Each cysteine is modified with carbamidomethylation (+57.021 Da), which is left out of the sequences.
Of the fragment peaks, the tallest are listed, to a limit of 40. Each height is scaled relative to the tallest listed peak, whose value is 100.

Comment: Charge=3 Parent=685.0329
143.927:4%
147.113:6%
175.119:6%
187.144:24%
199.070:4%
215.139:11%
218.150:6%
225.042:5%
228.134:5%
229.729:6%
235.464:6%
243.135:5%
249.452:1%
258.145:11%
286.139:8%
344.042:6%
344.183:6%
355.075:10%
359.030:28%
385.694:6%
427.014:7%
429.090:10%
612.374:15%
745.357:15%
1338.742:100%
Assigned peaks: y1 at 147.11; y2 at 218.15; y12 at 1338.74; b2 at 215.14; b3 at 344.18; a2 at 187.14; internal-QV at 228.13; internal-IE at 243.14
Candidates:
#1 TIELEEPPLTQDNKQVAK, probability 0.90
PTMs: none
Elemental formula: C89H149N23O32
Backbone bonds with an ion: 5 of 17
From protein: Mitochondrial thiamine pyrophosphate carrier 1 (YMC1, Q59WC2)
Position in protein: 2-19
Neutral mass: 2052.077 Da
Stretches of unproven order: T1-I2, L4-E6, P7-V16

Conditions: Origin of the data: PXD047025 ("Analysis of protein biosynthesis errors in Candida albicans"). organism=Candida albicans. Glass-bead lysis, then 12% SDS-PAGE with 8 gel fractions per lane and in-gel tryptic digestion. C18 nanoLC with a 92 min gradient on a Q Exactive, DDA top-10 HCD. Reinjections used exclusion lists of the most abundant peptides. Sample conditions: strain: T0; genotype: wild type; material: cells; medium: YPD; time: exponential phase (OD 1.0-1.5). Proteins were subjected to digestion with trypsin. Acquisition instrument: Q Exactive.